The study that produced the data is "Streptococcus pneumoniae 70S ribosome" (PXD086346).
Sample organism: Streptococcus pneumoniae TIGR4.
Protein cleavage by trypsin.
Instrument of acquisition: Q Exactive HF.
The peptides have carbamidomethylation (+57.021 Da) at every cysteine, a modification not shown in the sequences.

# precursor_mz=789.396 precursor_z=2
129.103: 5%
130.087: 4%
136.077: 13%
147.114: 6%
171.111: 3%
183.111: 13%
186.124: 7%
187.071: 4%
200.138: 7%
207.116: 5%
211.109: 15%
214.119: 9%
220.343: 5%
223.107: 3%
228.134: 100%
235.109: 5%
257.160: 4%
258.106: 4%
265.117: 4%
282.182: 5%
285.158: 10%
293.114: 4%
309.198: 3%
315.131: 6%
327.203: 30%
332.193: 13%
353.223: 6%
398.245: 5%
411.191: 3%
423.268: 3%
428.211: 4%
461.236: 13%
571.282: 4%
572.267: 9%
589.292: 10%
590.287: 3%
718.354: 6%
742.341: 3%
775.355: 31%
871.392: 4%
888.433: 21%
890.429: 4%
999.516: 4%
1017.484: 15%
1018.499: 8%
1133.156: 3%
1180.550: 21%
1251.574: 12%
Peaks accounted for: 129.103 y1-H2O, 130.087 y1-NH3, 136.077 imm Y, 147.114 y1, 171.111 int. VA, 186.124 int. NV-CO, 187.071 int. GE, 200.138 a2, 211.109 b2-NH3, 214.119 int. NV, 228.134 b2, 235.109 int. AY, 257.160 y2-H2O, 265.117 int. YE-CO, 285.158 int. NVA, 293.114 int. YE, 309.198 b3-H2O, 315.131 int. GEQ, 327.203 b3, 332.193 y3, 398.245 b4, 428.211 int. LGEQ, 461.236 y4, 571.282 y5-H2O, 572.267 y5-NH3, 589.292 y5, 775.355 y7, 888.433 y8, 1017.484 y9, 1180.550 y10, 1251.574 y11
Peptide call: LNVAYELGEQEGQK, 99%
Modifications: none; Chemical formula: C68H108N18O25; Bonds covered: 10 of 13; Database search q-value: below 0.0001; Protein match: Regulatory protein MsrR (SP_1368, A0A0H2UQH2); Residues: 209-222